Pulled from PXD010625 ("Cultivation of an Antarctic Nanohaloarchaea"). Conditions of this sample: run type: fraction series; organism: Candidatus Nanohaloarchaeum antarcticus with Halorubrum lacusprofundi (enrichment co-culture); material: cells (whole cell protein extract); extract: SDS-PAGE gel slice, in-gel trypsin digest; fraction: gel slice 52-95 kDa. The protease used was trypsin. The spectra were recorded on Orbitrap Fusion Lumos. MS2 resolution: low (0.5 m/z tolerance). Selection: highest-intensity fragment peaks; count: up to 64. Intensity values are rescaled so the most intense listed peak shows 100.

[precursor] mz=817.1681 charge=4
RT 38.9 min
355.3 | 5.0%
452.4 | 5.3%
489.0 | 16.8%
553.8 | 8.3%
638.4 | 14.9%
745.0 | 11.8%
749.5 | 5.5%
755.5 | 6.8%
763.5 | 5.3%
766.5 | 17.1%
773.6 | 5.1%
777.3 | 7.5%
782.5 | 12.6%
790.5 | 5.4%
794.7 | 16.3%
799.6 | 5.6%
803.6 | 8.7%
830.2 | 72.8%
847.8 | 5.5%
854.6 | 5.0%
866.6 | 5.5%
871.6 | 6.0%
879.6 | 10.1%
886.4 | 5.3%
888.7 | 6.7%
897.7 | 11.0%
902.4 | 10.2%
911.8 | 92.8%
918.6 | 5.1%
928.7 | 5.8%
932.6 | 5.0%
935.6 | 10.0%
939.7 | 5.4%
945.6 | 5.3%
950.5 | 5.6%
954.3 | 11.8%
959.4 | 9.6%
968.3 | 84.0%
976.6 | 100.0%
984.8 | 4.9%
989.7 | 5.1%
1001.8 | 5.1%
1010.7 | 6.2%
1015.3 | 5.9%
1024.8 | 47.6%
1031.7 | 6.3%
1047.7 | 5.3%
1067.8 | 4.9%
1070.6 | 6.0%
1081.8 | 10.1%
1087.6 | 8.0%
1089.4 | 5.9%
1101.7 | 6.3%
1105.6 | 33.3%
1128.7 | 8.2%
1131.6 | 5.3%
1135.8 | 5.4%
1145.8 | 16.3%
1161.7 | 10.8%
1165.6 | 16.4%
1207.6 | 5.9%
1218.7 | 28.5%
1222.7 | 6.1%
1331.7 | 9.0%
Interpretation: KLDPERGHIDPDDVAYLILEPIQGEGGYR
ID confidence: strong, 90%
Could also be: -
Elemental formula: C145H225N39O47; Error: +0.5 ppm; Backbone bonds with an ion: 13 of 28; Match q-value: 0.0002
Peaks accounted for: y4 452.4; y6 +GE 638.4; y7 +Q 766.5; y8 +I 879.6; y9 +P 976.6; y9++ 489.0; y10 +E 1105.6; y11 +L 1218.7; y12 +I 1331.7; b10 1161.7; b13++ +PDD 745.0; b14++ +V 794.7; b15++ +A 830.2; b16++ +Y 911.8; b17++ +L 968.3; b18++ +I 1024.8; b20++ +LE 1145.8; y10-H2O 1087.6; b16-H2O++ 902.4